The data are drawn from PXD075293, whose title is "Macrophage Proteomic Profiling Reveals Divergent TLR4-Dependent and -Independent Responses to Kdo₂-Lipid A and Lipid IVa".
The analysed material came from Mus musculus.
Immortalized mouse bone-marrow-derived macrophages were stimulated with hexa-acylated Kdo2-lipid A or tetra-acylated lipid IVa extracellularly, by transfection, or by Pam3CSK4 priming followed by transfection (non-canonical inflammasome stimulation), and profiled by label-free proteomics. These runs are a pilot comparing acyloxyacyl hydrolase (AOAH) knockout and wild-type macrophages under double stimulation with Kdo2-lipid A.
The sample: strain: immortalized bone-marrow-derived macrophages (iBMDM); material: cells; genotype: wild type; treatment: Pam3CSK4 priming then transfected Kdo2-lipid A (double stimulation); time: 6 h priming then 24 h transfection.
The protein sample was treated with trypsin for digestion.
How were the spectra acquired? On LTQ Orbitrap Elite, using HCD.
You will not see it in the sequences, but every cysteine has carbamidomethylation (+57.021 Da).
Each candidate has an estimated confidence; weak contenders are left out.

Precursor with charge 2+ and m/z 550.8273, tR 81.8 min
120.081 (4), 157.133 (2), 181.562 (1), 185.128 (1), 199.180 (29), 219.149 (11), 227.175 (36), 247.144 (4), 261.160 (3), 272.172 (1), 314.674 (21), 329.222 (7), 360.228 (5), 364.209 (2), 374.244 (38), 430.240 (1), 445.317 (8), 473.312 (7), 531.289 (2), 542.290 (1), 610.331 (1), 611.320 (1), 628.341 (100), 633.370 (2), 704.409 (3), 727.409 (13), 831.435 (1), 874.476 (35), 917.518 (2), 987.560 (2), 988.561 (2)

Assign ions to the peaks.
y2 +PR = 272.172 | y4 +SA = 430.240 | y5 +T = 531.289 | y6 +P = 628.341 | y6 2+ = 314.674 | y7 +V = 727.409 | y7 2+ = 364.209 | y8 +F = 874.476 | y9 +L = 987.560 | b2 +IL = 227.175 | b3 +F = 374.244 | b4 +V = 473.312 | y6-H2O = 610.331 | y6-NH3 = 611.320 | a2 = 199.180 | a4 = 445.317 | int. FV-CO = 219.149 | int. FV = 247.144 | int. LF = 261.160 | int. LFV = 360.228 | imm. F = 120.081 | y9 13C = 988.561

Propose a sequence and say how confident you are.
{"ILFVPTSAPR": "almost certain"}

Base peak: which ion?
The ion at m/z 628.341 is y6, corresponding to the last 6 residues (PTSAPR), charge 1+.

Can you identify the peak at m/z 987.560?
mz=987.560; ion=y9; description=the last 9 residues (LFVPTSAPR), charge 1+

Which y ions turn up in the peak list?
y2, y4, y5, y6, y7, y8 and y9.

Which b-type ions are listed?
b2, b3 and b4.